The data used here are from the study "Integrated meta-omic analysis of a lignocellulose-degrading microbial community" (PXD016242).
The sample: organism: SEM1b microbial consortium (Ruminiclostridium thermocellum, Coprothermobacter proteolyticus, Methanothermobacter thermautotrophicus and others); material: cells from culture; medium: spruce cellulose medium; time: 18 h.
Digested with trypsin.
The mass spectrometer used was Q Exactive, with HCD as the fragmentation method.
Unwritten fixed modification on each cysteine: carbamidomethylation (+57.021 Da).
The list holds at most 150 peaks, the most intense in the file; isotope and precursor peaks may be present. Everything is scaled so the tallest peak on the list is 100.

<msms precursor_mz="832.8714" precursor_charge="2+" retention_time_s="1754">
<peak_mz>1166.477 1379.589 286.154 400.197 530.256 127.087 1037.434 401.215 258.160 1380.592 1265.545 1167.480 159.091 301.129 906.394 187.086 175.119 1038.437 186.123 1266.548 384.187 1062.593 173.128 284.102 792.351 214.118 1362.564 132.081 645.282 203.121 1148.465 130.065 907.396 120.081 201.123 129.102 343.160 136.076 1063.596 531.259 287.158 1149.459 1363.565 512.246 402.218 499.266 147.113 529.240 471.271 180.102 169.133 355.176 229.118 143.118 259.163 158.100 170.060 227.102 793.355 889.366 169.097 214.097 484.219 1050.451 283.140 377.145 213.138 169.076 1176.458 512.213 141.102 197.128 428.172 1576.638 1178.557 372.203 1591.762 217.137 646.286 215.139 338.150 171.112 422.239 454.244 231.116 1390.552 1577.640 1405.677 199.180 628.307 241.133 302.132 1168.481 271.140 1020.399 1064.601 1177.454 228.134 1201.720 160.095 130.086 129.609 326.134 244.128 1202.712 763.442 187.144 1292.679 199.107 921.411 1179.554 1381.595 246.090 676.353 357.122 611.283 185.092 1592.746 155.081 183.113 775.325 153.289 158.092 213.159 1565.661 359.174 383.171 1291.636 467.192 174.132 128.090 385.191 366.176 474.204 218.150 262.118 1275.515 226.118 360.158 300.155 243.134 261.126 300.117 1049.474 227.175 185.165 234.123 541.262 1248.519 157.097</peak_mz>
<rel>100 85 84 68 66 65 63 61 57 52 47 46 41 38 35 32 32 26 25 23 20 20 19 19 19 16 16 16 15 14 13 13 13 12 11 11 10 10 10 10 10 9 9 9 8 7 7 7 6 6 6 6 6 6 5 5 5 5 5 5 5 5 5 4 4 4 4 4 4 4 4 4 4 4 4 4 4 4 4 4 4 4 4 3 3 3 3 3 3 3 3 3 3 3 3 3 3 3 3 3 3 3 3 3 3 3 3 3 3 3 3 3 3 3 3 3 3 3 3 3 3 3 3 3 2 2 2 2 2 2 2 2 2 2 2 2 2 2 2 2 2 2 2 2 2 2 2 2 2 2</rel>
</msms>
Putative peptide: VWNVEMNFDEPER, probability 99%
Modified residues: none | Elemental formula: C73H105N19O24S | Explained intensity: 72% | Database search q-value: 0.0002 | Stretches of unproven order: P11-E12
Fragment annotation:
mz,ion
1166.477,y9
1379.589,y11
286.154,b2
400.197,b3
530.256,y4
1037.434,y8
401.215,y3
258.160,a2
1380.592,y11 iso1
1265.545,y10
1167.480,y9 iso1
159.091,imm W
301.129,internal-WN
906.394,y7
175.119,y1
1038.437,y8 iso1
186.123,internal-NV-CO
1266.548,y10 iso1
384.187,y3-NH3
792.351,y6
214.118,internal-NV
1362.564,y11-NH3
645.282,y5
1148.465,y9-H2O
907.396,y7 iso1
120.081,imm F
201.123,internal-VE-CO
343.160,internal-NVE
531.259,y4 iso1
287.158,b2 iso1
1149.459,y9-H2O iso1
1363.565,y11-NH3 iso1
512.246,y4-H2O
402.218,y3 iso1
499.266,b4
529.240,internal-WNVE
471.271,a4
229.118,internal-VE
259.163,a2 iso1
227.102,internal-EP
793.355,y6 iso1
889.366,y7-NH3
377.145,internal-NFD
372.203,a3
646.286,y5 iso1
628.307,b5
302.132,internal-WN iso1
1168.481,y9 iso2
1020.399,y8-NH3
160.095,imm W iso1
199.107,internal-EP-CO
1381.595,y11 iso2
246.090,internal-MN
611.283,b5-NH3
775.325,y6-NH3
158.092,y1-NH3
1565.661,y12
383.171,b3-NH3
385.191,y3-NH3 iso1
474.204,internal-NVEM
262.118,internal-NF
360.158,internal-VEM
234.123,internal-NF-CO
1248.519,y10-NH3